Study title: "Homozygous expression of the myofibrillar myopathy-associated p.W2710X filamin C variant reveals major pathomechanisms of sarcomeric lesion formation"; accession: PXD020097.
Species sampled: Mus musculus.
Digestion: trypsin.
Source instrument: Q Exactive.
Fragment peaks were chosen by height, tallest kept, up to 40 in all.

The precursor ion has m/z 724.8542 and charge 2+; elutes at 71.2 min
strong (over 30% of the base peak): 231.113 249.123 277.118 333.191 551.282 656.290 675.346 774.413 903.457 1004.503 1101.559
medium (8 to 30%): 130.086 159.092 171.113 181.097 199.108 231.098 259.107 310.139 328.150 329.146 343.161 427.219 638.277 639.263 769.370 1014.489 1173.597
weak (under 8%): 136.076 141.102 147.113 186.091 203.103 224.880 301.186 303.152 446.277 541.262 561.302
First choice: EFAPTEVNDIWK
Probability correct: 99%
Modifications: none
Molecular formula: C67H97N15O21
Precursor mass error: -3.1 ppm
Share of listed intensity explained: 84%
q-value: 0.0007
Organism: Mus musculus
Measured neutral mass: 1447.694 Da
Interpreted peaks: 130.086 [y1-NH3+]; 147.113 [y1+]; 159.092 [Imm-W]; 171.113 [internal PT-CO]; 181.097 [internal PT-H2O]; 199.108 [internal PT]; 203.103 [internal TE-CO]; 231.098 [internal TE]; 249.123 [a2+]; 259.107 [b2-H2O+]; 277.118 [b2+]; 310.139 [internal PTE-H2O]; 328.150 [internal PTE]; 329.146 [internal VND]; 333.191 [y2+]; 343.161 [internal EVN]; 427.219 [internal PTEV]; 446.277 [y3+]; 541.262 [internal PTEVN]; 551.282 [y9++]; 561.302 [y4+]; 656.290 [internal PTEVND]; 675.346 [y5+]; 774.413 [y6+]; 903.457 [y7+]; 1004.503 [y8+]; 1101.559 [y9+]